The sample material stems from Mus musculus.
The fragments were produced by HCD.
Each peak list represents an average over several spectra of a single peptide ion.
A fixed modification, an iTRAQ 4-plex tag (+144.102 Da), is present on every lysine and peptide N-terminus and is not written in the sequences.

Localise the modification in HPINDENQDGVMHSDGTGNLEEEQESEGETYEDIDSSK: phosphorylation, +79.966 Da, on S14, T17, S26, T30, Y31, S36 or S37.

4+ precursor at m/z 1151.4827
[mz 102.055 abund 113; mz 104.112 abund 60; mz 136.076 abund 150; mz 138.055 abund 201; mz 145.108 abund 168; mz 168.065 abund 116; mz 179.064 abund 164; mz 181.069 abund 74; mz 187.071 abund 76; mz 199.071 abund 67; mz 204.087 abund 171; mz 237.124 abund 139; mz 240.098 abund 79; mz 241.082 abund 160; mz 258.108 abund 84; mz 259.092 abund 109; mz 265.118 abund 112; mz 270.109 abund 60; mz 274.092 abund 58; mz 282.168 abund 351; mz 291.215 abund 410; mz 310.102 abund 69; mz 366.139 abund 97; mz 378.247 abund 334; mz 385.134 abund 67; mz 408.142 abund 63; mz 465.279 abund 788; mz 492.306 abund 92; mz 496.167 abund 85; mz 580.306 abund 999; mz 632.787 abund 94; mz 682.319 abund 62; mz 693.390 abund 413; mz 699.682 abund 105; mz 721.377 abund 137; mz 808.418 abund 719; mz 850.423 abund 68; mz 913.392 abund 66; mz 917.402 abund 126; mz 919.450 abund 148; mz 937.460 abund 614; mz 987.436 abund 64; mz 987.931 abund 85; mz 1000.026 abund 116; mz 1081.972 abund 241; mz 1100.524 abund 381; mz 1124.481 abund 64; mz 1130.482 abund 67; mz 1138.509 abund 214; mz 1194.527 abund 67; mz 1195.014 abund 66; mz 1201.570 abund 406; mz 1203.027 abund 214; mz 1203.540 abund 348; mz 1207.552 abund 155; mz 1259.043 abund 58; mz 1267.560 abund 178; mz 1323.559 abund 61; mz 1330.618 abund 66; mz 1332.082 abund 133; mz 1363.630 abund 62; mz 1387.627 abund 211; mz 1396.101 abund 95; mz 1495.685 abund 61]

The site is S26, that is, HPINDENQDGVMHSDGTGNLEEEQES[+79.9663]EGETYEDIDSSK. S26 accounts for y9 at 1201.570 and y10 at 1330.618, which T30 cannot do. Placement on S26 fits y8 at 1100.524, y9 at 1201.570 and y10 at 1330.618; placement on Y31 does not. What is seen for b19++ at 1081.972, b20++ at 1138.509 and b21++ at 1203.027 fits S26 and does not fit T17.

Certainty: 0.99
Annotated peaks: 102.06 immonium E | 136.08 immonium Y | 145.11 whole tag | 187.07 int(EG) | 237.12 int(TY-CO) | 240.10 int(EQ-H2O) | 241.08 int(EE-H2O) | 258.11 int(EQ) | 259.09 int(EE) | 265.12 int(TY) | 282.17 b1 | 291.22 y1 | 378.25 y2 | 408.14 int(YED) | 465.28 y3 | 492.31 b3 | 580.31 y4 | 632.79 b10++ | 682.32 b11++ | 693.39 y5 | 721.38 b5 | 808.42 y6 | 850.42 b6 | 917.40 b15++ | 919.45 y7-H2O | 937.46 y7 | 987.44 b17-H2O++ | 987.93 b17-NH3++ | 1081.97 b19++ | 1100.52 y8 | 1138.51 b20++ | 1194.53 b21-NH3++ | 1195.01 b21-NH3++ M+1 | 1201.57 y9 | 1203.03 b21++ | 1203.54 b21++ M+1 | 1207.55 b9 | 1259.04 b22-NH3++ | 1267.56 b22++ | 1323.56 b23-NH3++ | 1330.62 y10 | 1332.08 b23++ | 1363.63 b11 | 1387.63 y11 | 1396.10 b24++